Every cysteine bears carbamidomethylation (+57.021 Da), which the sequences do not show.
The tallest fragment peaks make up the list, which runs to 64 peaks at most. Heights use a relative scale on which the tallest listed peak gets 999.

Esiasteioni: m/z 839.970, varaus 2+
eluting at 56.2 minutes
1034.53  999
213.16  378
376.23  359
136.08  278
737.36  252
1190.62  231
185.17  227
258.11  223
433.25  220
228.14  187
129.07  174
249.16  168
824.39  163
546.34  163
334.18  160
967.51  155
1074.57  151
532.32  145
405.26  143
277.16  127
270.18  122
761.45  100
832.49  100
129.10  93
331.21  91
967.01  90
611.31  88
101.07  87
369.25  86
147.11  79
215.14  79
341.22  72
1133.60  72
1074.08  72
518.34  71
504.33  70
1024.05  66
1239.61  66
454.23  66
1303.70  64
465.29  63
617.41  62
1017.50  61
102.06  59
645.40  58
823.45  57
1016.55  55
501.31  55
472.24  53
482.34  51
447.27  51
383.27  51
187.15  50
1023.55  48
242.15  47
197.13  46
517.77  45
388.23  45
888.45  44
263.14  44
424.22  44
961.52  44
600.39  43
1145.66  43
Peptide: LVYIGVPLSPTDYNK - high, 99%
Modified residues: none
Molecular formula: C79H123N17O23
Calculated monoisotopic mass: 1677.8978 Da
Bonds covered: 9 of 14
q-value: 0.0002
Taxon: Brochothrix thermosphacta
Order taken from the database: L1-V2, P7-L8, P10-D12, Y13-N14
Fragment matches:
m/z 147.11: y1
m/z 424.22: y3
m/z 737.36: y6
m/z 824.39: y7
m/z 1034.53: y9
m/z 517.77: y9(2+)
m/z 1133.60: y10
m/z 1190.62: y11
m/z 1303.70: y12
m/z 213.16: b2
m/z 376.23: b3
m/z 546.34: b5
m/z 645.40: b6
m/z 129.10: y1-H2O
m/z 1017.50: y9-NH3
m/z 185.17: a2
m/z 518.34: a5
m/z 617.41: a6
m/z 197.13: internal VP
m/z 249.16: internal YI-CO
m/z 263.14: internal VY
m/z 270.18: internal IGV
m/z 277.16: internal YI
m/z 334.18: internal YIG
m/z 433.25: internal VYIG
m/z 611.31: internal PLSPTD
m/z 136.08: imm. Y
Likely interfering peptide: GAEITISAEGADEKEAIAGLTETLK (3+), giving b2 129.07, b3 258.11, b5 472.24, y7 761.45, y8 832.49, y11 1145.66

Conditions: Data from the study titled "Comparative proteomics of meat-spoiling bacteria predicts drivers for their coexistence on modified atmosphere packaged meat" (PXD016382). Sample conditions: material: bacterial cells; medium: meat simulation medium; time: exponential growth phase. The protease used was trypsin. Instrument and fragmentation method: Q Exactive HF-X, HCD.